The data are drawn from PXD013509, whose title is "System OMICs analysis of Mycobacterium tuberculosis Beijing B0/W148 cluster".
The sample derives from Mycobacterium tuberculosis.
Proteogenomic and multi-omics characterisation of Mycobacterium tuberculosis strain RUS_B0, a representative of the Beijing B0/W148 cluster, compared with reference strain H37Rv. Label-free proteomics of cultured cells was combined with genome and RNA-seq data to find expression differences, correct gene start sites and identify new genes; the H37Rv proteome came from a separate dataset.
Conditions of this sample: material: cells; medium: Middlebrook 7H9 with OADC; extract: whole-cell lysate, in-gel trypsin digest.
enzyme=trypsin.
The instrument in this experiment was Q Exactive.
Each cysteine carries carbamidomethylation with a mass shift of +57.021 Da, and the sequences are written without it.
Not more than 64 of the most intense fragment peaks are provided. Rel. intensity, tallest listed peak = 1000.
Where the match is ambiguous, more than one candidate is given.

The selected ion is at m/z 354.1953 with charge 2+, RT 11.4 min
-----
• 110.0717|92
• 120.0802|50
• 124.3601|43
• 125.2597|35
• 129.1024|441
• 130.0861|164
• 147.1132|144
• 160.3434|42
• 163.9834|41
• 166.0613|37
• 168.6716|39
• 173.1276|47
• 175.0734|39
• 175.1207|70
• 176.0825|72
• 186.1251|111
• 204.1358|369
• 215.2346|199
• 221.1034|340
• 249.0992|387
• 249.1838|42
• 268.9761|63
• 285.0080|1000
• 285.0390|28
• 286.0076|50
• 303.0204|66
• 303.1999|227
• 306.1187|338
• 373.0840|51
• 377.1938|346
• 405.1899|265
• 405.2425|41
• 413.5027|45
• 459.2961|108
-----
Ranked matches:
#1 [Gln->pyro-Glu]-QHGVVGK - 99%
Modifications: cyclisation to pyroglutamate on the N-terminus; Theoretical neutral mass: 706.3762 Da; Precursor error: -0.2 ppm; Bonds covered: 5 of 6; Protein match: Aconitate hydratase A (acn, O53166); Protein positions: 271-277; Protein's organism: Mycobacterium tuberculosis; Order not shown by the fragments: Q1-H2
Peak annotations:
-----
• 110.0717|92 "H immonium"
• 120.0802|50 "n/a"
• 124.3601|43 "n/a"
• 125.2597|35 "n/a"
• 129.1024|441 "y1-H2O"
• 130.0861|164 "y1-NH3"
• 147.1132|144 "y1"
• 160.3434|42 "n/a"
• 163.9834|41 "n/a"
• 166.0613|37 "n/a"
• 168.6716|39 "n/a"
• 173.1276|47 "n/a"
• 175.0734|39 "n/a"
• 175.1207|70 "n/a"
• 176.0825|72 "n/a"
• 186.1251|111 "y2-H2O"
• 204.1358|369 "y2"
• 215.2346|199 "n/a"
• 221.1034|340 "a2"
• 249.0992|387 "b2"
• 249.1838|42 "n/a"
• 268.9761|63 "n/a"
• 285.0080|1000 "n/a"
• 285.0390|28 "n/a"
• 286.0076|50 "n/a"
• 303.0204|66 "n/a"
• 303.1999|227 "y3"
• 306.1187|338 "b3"
• 373.0840|51 "n/a"
• 377.1938|346 "a4"
• 405.1899|265 "b4"
• 405.2425|41 "n/a"
• 413.5027|45 "n/a"
• 459.2961|108 "y5"
-----